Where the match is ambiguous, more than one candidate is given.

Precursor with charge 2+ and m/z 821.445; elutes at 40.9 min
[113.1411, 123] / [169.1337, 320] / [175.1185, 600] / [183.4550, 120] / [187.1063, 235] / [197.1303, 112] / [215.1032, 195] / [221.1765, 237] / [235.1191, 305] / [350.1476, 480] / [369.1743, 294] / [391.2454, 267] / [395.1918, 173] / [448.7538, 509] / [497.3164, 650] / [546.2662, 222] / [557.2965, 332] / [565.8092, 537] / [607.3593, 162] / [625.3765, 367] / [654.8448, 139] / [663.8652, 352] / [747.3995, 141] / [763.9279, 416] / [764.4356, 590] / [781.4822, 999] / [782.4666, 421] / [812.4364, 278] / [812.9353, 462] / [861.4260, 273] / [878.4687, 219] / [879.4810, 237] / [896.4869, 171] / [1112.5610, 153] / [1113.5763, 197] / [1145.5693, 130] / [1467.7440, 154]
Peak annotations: y1 +R 175.12, y4 +PPK 497.32, y7 +GAR 781.48, y7 2+ 391.25, y8 2+ +N[+0.9840] 448.75, y10 2+ +PH 565.81, y12 2+ +PV 663.87, y14 2+ +VT 763.93, b2 +DV 215.10, b8 861.43, b11 +GAR 1145.57, b14 +PPK 1467.74, y8-NH3 879.48, y10-NH3 1113.58, y10-NH3 2+ 557.30, b4-H2O 395.19, a2 187.11, parent-H2O 2+ 812.44, parent-NH3 2+ 812.94, internal PH 235.12, internal PHN[+0.9840] 350.15, internal PVPHN[+0.9840] 546.27, y14 2+ M+1 764.44
Sequence: DVTPVPHN[+0.9840]GARPPKR [almost certain, 98%]
Mods: deamidation on N8
Elemental formula: C71H116N24O21
Theoretical neutral mass: 1640.8747 Da
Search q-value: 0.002
Protein: Small ribosomal subunit protein uS11 (rpsK, Q04ML2)
Location: 110-124
Precursor neutral mass: 1640.875 Da

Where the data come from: Species listed for the study: Streptococcus pneumoniae TIGR4 and Streptococcus pneumoniae D39. Sample details: strain: D39; genotype: wild type; material: cell lysate; extract: size-exclusion fractions 4-5, >10 kDa, SDS-PAGE band. Digestion: trypsin. Mass spectrometer Q Exactive HF, fragmentation HCD.